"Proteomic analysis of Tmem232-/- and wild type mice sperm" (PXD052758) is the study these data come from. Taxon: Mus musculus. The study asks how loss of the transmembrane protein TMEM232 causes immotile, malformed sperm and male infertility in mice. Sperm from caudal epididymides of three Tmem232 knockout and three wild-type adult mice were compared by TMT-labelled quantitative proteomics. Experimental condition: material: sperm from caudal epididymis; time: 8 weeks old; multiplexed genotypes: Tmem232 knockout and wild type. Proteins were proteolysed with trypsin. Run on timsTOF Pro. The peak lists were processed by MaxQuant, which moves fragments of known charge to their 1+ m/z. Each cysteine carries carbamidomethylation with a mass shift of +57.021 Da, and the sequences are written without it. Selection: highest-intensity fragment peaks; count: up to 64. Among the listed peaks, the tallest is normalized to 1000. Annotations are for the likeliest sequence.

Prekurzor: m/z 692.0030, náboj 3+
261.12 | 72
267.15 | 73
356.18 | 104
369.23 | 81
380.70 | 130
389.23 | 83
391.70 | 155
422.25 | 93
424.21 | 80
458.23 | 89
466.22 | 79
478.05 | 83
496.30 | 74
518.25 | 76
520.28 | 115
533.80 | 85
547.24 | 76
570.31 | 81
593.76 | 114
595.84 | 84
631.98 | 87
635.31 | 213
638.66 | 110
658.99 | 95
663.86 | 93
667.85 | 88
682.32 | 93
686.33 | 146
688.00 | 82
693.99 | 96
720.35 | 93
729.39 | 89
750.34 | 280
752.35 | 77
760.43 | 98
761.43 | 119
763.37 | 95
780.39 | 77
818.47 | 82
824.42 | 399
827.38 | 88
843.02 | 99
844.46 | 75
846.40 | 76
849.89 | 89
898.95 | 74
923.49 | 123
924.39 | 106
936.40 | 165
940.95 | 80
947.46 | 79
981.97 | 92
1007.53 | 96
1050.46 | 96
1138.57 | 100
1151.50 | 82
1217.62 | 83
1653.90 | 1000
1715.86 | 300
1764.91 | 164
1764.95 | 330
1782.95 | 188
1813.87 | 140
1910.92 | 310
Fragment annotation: 520.28 (y4) | 635.31 (y5) | 750.34 (y6) | 936.40 (y7) | 1050.46 (y8) | 1151.50 (y9) | 1813.87 (y15) | 1910.92 (y16) | 261.12 (b2) | 923.49 (b8) | 720.35 (b12^2) | 947.46 (y16-17^2) | 686.33 (prec-17^3)
Proposed sequence: YPIEHGIITNWDDMEKI
Probability correct: 99%
Chemical formula: C94H140N22O29S | Mass error: -0.3 ppm | Bond coverage: 8 of 16 | Termini: one end was not made by the enzyme